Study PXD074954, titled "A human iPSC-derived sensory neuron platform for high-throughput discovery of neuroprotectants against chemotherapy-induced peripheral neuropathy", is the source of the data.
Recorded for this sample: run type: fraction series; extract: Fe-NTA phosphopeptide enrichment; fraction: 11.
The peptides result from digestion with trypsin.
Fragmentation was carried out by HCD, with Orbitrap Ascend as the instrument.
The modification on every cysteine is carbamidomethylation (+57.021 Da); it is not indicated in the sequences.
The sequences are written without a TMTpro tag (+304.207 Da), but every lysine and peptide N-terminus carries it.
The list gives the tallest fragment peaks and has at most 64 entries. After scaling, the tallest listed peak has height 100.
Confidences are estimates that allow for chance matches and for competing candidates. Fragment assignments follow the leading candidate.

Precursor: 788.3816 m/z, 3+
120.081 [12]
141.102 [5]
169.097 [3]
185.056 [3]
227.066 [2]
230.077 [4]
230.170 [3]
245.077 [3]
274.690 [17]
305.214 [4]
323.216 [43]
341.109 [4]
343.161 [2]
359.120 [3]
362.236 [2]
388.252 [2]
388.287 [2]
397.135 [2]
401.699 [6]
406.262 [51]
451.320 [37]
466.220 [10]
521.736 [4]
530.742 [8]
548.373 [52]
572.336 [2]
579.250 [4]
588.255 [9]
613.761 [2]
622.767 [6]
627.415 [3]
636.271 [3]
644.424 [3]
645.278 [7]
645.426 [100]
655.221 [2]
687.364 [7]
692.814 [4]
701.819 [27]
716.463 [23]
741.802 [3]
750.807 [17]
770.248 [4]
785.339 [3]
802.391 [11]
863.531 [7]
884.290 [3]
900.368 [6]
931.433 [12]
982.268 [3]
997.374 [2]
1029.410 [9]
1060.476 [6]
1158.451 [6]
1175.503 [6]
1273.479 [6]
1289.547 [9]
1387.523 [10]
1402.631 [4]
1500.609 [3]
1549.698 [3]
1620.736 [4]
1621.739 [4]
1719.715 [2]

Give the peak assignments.
451.320: y1 +K
548.373: y2 +P
274.690: y2(2+)
645.426: y3 +P
323.216: y3(2+)
716.463: y4 +A
863.531: y5 +F
406.262: b1 +T
785.339: b4 +PS(ph)D
900.368: b5 +D
1029.410: b6 +E
1158.451: b7 +E
1273.479: b8 +D
1387.523: b9 +N
1500.609: b10 +L
627.415: y3-18
572.336: b3-98
687.364: b4-98
802.391: b5-98
931.433: b6-98
1060.476: b7-98
1175.503: b8-98
1289.547: b9-98
1402.631: b10-98
1549.698: b11-98
1620.736: b12-98
141.102: internal AP-28
169.097: internal AP
227.066: internal DE-18
230.077: internal DN
245.077: internal DE
341.109: internal EDN-18
343.161: internal DNL
359.120: internal EDN
120.081: imm(F)
305.214: tag ion
1621.739: b12-98 13C

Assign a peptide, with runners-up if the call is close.
  TPS(ph)DDEEDNLFAPPK, probability 90%
  T(ph)PSDDEEDNLFAPPK, probability 10%